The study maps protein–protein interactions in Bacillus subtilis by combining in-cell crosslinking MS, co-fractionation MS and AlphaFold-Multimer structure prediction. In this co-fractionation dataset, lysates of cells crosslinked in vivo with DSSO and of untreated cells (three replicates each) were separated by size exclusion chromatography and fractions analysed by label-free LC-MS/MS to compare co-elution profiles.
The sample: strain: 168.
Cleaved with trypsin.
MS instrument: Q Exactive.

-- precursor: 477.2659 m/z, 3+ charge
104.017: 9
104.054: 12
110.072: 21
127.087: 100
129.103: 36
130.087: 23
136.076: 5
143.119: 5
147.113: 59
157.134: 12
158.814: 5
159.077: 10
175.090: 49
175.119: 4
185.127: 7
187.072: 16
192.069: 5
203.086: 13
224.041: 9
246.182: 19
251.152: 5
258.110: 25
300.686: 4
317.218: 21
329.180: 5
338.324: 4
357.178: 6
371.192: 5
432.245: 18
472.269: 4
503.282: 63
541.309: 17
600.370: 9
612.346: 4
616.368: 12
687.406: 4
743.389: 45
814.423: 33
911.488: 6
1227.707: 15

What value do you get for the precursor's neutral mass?
With 1.00728 as the proton mass, (m/z − 1.00728) × 3 = 1428.776 Da.

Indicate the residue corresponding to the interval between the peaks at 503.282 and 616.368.
The gap is 113.086, which matches leucine or isoleucine (L/I), residue mass 113.084.

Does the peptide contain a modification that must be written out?
None.

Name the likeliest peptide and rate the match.
- AMLRGVDALADAVK, firm, 99%

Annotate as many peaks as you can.
y5 at 503.282, y1 at 147.113, a2 at 175.090, b7 at 743.389, y1-H2O at 129.103, b8 at 814.423, ADA internal at 258.110, y1-NH3 at 130.087, y3 at 317.218, y2 at 246.182, y4 at 432.245, DA internal at 187.072, y12 at 1227.707, b2 at 203.086, y6 at 616.368, AL-CO internal at 157.134, Imm-M at 104.054, DA-CO internal at 159.077, AL internal at 185.127, ADAV internal at 357.178, DALA internal at 371.192, b4 at 472.269, y7 at 687.406

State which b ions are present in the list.
b2, b4, b7 and b8.

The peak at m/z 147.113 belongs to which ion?
What appears at m/z 147.113 is y1, namely the last residue (K), charge 1+.